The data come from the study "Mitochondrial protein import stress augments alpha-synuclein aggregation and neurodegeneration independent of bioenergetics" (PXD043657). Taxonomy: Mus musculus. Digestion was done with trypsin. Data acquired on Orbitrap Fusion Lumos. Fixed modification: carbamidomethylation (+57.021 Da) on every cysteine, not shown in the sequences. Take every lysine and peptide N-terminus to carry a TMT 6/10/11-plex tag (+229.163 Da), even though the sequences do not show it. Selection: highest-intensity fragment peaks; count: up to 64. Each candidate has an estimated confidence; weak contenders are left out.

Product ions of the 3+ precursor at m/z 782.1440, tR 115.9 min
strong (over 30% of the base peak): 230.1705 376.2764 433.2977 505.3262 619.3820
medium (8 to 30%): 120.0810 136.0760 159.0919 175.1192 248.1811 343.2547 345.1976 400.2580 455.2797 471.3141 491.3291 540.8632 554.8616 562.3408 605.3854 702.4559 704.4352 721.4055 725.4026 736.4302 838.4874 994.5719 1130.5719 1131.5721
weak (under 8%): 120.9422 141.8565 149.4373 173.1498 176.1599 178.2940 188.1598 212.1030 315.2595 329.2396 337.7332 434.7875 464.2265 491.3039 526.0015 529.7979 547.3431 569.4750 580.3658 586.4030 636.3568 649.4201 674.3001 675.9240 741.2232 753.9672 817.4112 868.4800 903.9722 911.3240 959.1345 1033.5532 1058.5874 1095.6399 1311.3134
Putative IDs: {"DKPPLVELGVLYEGK": "near certain"}
Modifications: only the fixed ones | Mass error: +3.4 ppm | Intensity explained: 54% | Bonds covered: 13 of 14 | From protein: DENN domain-containing protein 4B (Dennd4b, Q3U1Y4) | Taxon: Mus musculus | Neutral mass: 2343.410 Da | Residues the ladder does not order: P4-L5
Marked peaks: 230.1705 = whole tag, 433.2977 = y2+, 376.2764 = y1+, 619.3820 = b7++, 505.3262 = b5++, 704.4352 = b9++, 554.8616 = b6++, 725.4026 = y4+, 562.3408 = y3+, 136.0760 = immonium Y, 345.1976 = b1+, 838.4874 = y5+, 702.4559 = b2+, 400.2580 = b3++, 994.5719 = y7+, 675.9240 = b8++, 753.9672 = b10++